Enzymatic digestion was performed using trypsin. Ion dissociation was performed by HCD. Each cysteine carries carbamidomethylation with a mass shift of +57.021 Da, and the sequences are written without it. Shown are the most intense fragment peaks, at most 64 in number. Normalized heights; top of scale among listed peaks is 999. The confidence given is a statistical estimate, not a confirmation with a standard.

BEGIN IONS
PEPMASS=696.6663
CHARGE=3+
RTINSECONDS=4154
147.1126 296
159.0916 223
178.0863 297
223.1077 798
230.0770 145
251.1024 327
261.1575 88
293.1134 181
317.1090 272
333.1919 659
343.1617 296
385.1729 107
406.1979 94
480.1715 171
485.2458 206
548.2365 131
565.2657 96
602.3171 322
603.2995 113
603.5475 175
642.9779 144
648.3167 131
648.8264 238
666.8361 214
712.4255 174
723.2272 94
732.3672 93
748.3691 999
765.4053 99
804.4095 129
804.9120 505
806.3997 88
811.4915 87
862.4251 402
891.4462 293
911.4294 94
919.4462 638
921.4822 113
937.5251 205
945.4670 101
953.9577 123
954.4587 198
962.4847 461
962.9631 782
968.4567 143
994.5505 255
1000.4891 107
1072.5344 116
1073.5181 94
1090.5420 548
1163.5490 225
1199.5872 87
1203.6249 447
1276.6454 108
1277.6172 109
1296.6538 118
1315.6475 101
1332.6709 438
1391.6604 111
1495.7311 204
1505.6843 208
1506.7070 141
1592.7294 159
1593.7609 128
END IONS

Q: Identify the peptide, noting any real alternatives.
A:
- YSNDLYELQASRWEWK 0.99

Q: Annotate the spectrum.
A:
m/z 748.3691: y11^2
m/z 223.1077: a2
m/z 962.9631: y15^2
m/z 333.1919: y2
m/z 919.4462: y14^2
m/z 1090.5420: y8
m/z 804.9120: y12^2
m/z 962.4847: y7
m/z 1203.6249: y9
m/z 1332.6709: y10
m/z 862.4251: y13^2
m/z 251.1024: b2
m/z 602.3171: y9^2
m/z 147.1126: y1
m/z 343.1617: NDL internal
m/z 891.4462: y6
m/z 317.1090: SND internal
m/z 159.0916: Imm-W
m/z 666.8361: y10^2
m/z 1495.7311: y11
m/z 954.4587: y15-18^2 M+1
m/z 293.1134: YE internal
m/z 480.1715: b4
m/z 230.0770: ND internal
m/z 648.3167: y4
m/z 804.4095: y5
m/z 953.9577: y15-18^2
m/z 1072.5344: y8-18
m/z 1315.6475: y10-17
m/z 1073.5181: y8-17
m/z 406.1979: LYE internal

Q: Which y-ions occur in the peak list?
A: y1, y2, y4, y5, y6, y7, y8, y9, y10, y11, y12, y13, y14 and y15.

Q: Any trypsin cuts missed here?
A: 1 skipped, after R12.